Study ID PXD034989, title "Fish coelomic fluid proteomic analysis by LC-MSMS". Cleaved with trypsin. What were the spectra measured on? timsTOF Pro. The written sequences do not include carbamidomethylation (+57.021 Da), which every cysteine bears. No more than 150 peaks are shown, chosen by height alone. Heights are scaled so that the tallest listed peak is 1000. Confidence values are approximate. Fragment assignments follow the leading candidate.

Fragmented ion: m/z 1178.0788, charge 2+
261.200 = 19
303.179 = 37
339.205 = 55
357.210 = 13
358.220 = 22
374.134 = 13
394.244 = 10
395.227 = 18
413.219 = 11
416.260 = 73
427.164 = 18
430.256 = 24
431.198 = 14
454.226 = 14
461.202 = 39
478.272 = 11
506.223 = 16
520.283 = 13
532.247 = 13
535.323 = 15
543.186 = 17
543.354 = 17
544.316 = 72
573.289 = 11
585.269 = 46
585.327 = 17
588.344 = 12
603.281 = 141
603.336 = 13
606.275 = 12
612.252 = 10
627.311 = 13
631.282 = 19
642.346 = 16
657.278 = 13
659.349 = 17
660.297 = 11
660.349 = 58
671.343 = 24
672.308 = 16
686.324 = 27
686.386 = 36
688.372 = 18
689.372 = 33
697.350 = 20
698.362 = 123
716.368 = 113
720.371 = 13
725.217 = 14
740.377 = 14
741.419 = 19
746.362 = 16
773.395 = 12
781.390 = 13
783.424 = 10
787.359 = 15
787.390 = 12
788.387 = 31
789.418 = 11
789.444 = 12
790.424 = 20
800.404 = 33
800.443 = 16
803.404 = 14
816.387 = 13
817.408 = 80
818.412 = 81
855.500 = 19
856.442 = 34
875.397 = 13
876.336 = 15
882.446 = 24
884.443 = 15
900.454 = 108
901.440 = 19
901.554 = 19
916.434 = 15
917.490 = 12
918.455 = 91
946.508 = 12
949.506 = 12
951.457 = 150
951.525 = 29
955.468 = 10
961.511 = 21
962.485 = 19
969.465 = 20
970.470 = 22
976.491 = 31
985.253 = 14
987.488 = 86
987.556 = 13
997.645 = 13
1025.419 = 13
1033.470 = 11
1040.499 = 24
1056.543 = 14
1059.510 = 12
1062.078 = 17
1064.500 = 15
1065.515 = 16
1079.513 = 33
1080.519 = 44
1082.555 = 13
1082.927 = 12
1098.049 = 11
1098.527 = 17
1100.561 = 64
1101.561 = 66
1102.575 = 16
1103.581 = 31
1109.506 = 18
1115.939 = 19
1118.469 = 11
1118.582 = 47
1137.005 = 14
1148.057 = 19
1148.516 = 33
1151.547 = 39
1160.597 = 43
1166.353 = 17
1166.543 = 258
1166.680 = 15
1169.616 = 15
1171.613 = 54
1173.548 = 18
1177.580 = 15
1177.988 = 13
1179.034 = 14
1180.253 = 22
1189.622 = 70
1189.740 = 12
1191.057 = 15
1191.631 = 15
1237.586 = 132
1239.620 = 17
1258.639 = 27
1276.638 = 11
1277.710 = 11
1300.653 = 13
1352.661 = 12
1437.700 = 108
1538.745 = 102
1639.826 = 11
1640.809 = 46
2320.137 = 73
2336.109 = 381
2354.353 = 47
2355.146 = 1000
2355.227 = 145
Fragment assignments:
| m/z | ion |
|---|---|
| 303.179 | y2 |
| 339.205 | b4-H2O |
| 357.210 | b4 |
| 416.260 | y3 |
| 544.316 | y4 |
| 585.269 | b6-H2O |
| 603.281 | b6 |
| 659.349 | y5 |
| 688.372 | a7 |
| 698.362 | b7-H2O |
| 716.368 | b7 |
| 788.387 | y6 |
| 789.418 | a8 |
| 817.408 | b8 |
| 818.412 | b8 iso1 |
| 900.454 | b9-H2O |
| 918.455 | b9 |
| 951.457 | y7 |
| 987.488 | b10-H2O |
| 1079.513 | y8 |
| 1080.519 | y8 iso1 |
| 1098.049 | y19-H2O++ |
| 1098.527 | y19-NH3++ |
| 1100.561 | b11-H2O |
| 1101.561 | b11-H2O iso1 |
| 1118.582 | b11 |
| 1166.543 | y9 |
| 1171.613 | b12-H2O |
| 1189.622 | b12 |
| 1237.586 | y10 |
| 1258.639 | b13-H2O |
| 1276.638 | b13 |
| 1437.700 | y12 |
| 1538.745 | y13 |
| 2355.146 | parent |
Leading candidate: AATIMDITTSLASQYEDQLQR, 0.99
Precursor error: +0.3 ppm; Bonds covered: 14 of 20; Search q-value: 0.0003; Measured neutral mass: 2354.143 Da